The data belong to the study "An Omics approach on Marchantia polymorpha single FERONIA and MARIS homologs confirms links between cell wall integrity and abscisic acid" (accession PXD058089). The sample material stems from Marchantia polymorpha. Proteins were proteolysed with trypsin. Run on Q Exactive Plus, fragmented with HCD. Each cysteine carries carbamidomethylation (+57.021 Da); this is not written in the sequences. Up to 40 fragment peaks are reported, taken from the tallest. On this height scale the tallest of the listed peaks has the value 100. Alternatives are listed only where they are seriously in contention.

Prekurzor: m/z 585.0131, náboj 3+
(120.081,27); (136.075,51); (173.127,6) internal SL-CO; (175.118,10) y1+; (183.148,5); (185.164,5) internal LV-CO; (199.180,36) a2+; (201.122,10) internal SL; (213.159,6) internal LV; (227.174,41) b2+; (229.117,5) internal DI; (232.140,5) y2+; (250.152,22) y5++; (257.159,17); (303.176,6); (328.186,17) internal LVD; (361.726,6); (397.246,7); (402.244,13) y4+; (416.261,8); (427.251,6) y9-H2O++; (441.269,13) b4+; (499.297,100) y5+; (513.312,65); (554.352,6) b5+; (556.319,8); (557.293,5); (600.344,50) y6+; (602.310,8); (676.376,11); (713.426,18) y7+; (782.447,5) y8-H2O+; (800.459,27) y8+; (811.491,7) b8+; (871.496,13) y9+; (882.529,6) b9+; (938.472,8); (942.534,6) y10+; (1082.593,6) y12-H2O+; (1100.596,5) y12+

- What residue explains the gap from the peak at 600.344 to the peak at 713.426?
  The two peaks differ by 113.082; this matches leucine or isoleucine (L/I), residue mass 113.084.

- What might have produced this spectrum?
  ILVDIVSAAASLTPGLGR
Assignment confidence: high, 99%

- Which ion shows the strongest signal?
  m/z 499.297 is y5+: the last 5 residues (PGLGR), charge 1+.